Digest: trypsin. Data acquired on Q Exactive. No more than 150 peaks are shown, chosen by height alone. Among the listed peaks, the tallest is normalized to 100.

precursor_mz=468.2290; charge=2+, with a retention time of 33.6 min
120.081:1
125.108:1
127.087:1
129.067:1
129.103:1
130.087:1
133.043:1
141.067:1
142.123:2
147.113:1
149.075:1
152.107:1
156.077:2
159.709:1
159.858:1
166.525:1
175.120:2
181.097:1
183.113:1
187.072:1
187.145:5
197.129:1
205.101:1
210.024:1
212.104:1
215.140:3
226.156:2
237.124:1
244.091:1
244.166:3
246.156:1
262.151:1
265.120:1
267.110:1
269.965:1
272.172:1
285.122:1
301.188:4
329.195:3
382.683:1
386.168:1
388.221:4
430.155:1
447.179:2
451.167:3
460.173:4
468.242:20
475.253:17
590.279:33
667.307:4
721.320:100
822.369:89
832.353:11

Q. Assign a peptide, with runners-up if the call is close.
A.
1. LTMDSSGPK, probability 99%

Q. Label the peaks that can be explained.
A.
y7	721.320
y8	822.369
y6	590.279
y5	475.253
a2	187.145
y3	301.188
y4	388.221
y2	244.166
b2	215.140
y2-H2O	226.156
y1	147.113
y1-H2O	129.103
b2-H2O	197.129
y1-NH3	130.087

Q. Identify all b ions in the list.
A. b2.

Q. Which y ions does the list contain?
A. y1, y2, y3, y4, y5, y6, y7 and y8.

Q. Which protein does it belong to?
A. Stress-70 protein, mitochondrial (HSPA9, P38646), residues 332 to 340.